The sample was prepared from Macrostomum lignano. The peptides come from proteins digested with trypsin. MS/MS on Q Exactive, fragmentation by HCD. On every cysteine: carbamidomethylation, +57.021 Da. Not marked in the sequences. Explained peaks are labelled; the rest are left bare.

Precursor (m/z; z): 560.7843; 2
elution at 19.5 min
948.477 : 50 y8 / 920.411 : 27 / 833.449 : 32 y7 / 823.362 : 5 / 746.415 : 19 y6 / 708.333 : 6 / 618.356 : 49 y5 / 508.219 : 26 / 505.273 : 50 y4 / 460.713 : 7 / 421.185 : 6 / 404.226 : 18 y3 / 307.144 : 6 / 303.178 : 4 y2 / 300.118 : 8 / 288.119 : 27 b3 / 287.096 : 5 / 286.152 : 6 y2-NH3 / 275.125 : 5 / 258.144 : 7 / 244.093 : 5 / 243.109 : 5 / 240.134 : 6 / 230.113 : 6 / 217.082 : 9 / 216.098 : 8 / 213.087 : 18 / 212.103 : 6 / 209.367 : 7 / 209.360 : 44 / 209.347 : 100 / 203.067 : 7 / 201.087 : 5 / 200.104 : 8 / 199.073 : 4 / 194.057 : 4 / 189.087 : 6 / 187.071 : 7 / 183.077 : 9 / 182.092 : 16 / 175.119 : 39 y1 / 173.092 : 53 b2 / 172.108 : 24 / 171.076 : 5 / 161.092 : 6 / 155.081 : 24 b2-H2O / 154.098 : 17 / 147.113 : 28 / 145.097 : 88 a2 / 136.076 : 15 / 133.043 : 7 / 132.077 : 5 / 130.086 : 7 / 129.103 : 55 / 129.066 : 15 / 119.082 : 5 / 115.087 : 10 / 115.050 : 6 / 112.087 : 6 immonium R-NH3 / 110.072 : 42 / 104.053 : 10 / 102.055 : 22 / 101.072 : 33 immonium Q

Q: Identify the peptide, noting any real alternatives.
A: TADSQLTTQR (firm, 99%)

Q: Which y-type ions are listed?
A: y1, y2, y3, y4, y5, y6, y7 and y8.

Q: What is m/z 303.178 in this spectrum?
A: It is y2 at m/z 303.178: the last 2 residues (QR), charge 1+.